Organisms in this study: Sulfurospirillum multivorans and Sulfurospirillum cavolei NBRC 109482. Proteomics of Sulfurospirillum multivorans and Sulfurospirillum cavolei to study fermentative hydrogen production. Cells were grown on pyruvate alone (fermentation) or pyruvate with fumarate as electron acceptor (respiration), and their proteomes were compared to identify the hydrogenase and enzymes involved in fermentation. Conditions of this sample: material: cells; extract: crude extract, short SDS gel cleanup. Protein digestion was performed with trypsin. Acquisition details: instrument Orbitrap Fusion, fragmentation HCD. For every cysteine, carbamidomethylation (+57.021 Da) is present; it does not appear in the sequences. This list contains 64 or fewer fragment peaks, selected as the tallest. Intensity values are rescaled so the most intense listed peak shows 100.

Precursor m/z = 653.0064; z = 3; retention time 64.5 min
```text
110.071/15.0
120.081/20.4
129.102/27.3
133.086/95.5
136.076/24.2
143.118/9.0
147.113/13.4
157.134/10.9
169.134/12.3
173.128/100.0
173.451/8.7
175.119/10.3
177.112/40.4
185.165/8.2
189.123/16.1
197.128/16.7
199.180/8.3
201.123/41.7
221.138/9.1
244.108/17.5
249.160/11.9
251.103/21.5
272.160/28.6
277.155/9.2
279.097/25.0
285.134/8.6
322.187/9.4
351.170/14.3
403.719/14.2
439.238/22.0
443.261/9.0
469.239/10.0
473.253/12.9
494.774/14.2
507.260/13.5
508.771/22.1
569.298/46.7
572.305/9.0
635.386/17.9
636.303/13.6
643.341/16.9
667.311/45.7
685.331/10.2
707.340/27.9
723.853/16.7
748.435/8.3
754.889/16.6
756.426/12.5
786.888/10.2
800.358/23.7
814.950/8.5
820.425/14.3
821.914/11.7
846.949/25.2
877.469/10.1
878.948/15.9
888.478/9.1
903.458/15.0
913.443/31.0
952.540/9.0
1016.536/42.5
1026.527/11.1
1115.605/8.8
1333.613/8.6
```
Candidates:
  SIALHFHALM[Oxidation]IAEGVGM[Oxidation]K (prob. 0.99)
PTMs: oxidation on M10 and oxidation on M17
Cleavages seen: 11 of 17
Source protein: Aldehyde oxidoreductase (SMUL_2101, A0AA86AMD8)
Position in protein: 388-405
Observed mass: 1955.997 Da
Order not fixed by the main ion series: S1-I2, H5-H7, L9-M10, G14-V15, G16-M17
Fragment assignments: a2 173.128, b10^2+ 569.298, b2 201.123, b3 272.160, y7 707.340, y1-18 129.102, y16-64^2+ 846.949, b8^2+ 439.238, Imm-F 120.081, y7-64 643.341, y14-64^2+ 754.889, y16^2+ 878.948, Imm-H 110.071, y9-64 903.458, y3 351.170, y8 820.425, b7^2+ 403.719, y6 636.303, y5 507.260, y1 147.113, y8-64 756.426, y14^2+ 786.888, b8 877.469, internal-ALH 322.187, y6-64 572.305, y5-64 443.261